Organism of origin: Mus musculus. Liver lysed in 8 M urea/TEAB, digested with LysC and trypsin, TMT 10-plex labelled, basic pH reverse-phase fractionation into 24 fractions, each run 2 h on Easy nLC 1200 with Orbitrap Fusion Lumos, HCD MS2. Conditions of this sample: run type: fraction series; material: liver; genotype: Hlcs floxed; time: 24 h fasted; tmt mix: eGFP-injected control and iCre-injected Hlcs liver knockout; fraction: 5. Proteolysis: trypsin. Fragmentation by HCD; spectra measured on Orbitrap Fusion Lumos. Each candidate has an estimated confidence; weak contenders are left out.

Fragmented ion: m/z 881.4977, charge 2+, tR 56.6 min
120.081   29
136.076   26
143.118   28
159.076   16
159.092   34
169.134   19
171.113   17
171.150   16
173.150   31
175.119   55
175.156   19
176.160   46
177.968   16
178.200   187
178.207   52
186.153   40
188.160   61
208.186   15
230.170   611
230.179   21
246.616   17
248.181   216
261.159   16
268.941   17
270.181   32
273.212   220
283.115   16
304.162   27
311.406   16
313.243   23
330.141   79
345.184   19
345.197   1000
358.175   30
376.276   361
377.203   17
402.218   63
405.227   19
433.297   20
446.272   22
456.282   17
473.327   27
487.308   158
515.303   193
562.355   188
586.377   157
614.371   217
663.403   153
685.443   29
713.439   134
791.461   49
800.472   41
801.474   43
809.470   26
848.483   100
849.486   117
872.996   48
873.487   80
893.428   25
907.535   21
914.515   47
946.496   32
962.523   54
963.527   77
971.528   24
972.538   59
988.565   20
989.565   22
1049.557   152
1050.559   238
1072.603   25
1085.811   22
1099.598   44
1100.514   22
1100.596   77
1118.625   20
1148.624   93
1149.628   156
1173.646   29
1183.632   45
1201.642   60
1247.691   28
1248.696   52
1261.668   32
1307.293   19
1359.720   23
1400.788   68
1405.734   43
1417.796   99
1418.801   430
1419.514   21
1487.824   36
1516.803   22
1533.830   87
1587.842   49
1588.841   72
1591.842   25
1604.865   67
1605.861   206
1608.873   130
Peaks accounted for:
y1 +K[TMT6plex]	376.28
y2 +W	562.36
y3 +T	663.40
y4 +Q	791.46
y5 +G	848.48
y6 +N	962.52
y7 +S	1049.56
y8 +V	1148.62
y9 +V	1247.69
y11 +GL	1417.80
b1 +[TMT6plex]-N[Deamidated]	345.20
b2 +G	402.22
b3 +L	515.30
b4 +V	614.37
b5 +V	713.44
b6 +S	800.47
b7 +N	914.52
b8 +G	971.53
b9 +Q	1099.60
a3	487.31
a4	586.38
a5	685.44
internal GL-CO	143.12
internal GL	171.11
internal GLV	270.18
internal VSNG	358.18
imm(W)	159.09
intact tag	230.17
Sequences that fit:
  [TMT6plex]-N[Deamidated]GLVVSNGQTWK[TMT6plex] [near certain]
Monoisotopic mass: 1760.9827 Da | Precursor mass error: -1.0 ppm | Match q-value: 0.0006 | Source protein: Cytochrome P450 2J5 (Cyp2j5, O54749) | Residues: 124-135 | Taxon: Mus musculus